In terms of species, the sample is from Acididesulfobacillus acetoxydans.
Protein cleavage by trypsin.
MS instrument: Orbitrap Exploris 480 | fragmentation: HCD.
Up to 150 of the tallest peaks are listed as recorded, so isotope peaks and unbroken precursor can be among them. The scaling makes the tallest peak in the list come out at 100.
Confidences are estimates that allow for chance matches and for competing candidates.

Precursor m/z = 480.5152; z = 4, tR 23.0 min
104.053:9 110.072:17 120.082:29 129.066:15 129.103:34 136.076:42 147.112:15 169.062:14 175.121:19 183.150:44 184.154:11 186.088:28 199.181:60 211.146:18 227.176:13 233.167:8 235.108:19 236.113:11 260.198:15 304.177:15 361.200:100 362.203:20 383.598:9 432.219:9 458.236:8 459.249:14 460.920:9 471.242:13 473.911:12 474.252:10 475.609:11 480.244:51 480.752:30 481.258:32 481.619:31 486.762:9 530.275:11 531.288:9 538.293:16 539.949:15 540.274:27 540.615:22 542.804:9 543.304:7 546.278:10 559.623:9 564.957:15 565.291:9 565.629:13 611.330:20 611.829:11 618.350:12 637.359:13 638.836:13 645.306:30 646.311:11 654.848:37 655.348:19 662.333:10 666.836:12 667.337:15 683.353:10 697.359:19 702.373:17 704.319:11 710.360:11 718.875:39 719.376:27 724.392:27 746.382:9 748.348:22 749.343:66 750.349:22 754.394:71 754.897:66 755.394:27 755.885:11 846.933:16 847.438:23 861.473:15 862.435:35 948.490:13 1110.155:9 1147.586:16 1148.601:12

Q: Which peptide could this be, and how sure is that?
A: IIGQAQSHLLRPEDWR
ID confidence: 99%
Other candidates: none

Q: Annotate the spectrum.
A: immonium H = 110.072, y1 = 175.121, a2 = 199.181, b2 = 227.176, y2 = 361.200, y2+i = 362.203, y8^2 = 542.804, y8^2+i = 543.304, y14^3 = 564.957, y14^3+i = 565.291, y14^3+2i = 565.629, y9^2 = 611.330, y9^2+i = 611.829, y10^2 = 654.848, y10^2+i = 655.348, y11-NH3^2 = 710.360, y11^2 = 718.875, y11^2+i = 719.376, y12^2 = 754.394, y12^2+i = 754.897, y12^2+2i = 755.394, y14^2 = 846.933, y14^2+i = 847.438

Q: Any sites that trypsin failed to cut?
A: No, none.